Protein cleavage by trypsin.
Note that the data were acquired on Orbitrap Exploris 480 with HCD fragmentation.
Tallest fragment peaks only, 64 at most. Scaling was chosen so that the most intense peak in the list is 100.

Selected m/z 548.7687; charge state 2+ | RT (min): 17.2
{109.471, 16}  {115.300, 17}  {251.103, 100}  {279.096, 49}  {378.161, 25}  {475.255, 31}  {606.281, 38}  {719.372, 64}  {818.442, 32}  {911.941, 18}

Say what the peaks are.
251.103,a2
279.096,b2
378.161,b3
475.255,y4
606.281,y5
719.372,y6
818.442,y7

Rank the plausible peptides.
DYVIMAQEK [0.99]

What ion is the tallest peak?
The peak at m/z 251.103 belongs to a2, i.e. the first 2 residues (DY), charge 1+, minus CO.

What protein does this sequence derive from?
Ricin B lectin domain-containing protein (CPZ25_004595, A0A2A5TA90), residues 18 to 26.